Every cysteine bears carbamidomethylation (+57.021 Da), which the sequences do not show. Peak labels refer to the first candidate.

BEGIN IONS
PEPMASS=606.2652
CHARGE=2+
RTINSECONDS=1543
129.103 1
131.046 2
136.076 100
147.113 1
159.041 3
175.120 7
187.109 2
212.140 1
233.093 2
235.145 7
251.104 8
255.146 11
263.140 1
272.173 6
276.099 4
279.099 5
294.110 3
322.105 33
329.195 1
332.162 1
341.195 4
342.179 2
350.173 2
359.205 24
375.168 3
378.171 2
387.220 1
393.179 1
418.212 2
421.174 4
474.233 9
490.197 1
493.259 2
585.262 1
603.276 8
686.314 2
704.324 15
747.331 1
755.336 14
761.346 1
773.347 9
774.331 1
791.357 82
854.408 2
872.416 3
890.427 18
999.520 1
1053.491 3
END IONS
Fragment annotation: a(1)+ 131.046 | imm. Y 136.076 | b(1)+ 159.041 | y(1)+ 175.120 | internal VS 187.109 | internal YV-CO 235.145 | y(2)-NH3+ 255.146 | internal YV 263.140 | y(2)+ 272.173 | a(2)+ 294.110 | b(2)+ 322.105 | internal YVS-H2O 332.162 | y(3)-H2O+ 341.195 | y(3)-NH3+ 342.179 | internal YVS 350.173 | y(3)+ 359.205 | a(3)+ 393.179 | b(3)+ 421.174 | y(4)+ 474.233 | b(4)-H2O+ 490.197 | y(5)-H2O+ 585.262 | y(5)+ 603.276 | y(6)-H2O+ 686.314 | y(6)+ 704.324 | y(7)-H2O+ 773.347 | y(7)-NH3+ 774.331 | y(7)+ 791.357 | y(8)-H2O+ 872.416 | y(8)+ 890.427 | y(9)+ 1053.491
Interpretation: (carb)-DYVSTEDSPR, probability 0.99
Mods: carbamylation on the N-terminus
Molecular formula: C49H74N14O22
Calculated mass: 1210.5102 Da
Bonds covered: 9 of 9
Neutral mass: 1210.516 Da
Order not shown by the fragments: none

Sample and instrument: The material is from Homo sapiens. Experimental condition: clinical group: histologically normal; time: adult; material: heart; extract: basic reversed-phase peptide fractionation; method: basic reversed-phase fractionation, LTQ Orbitrap Velos; fraction: 21. The digest was prepared with trypsin. Ion dissociation was performed by HCD.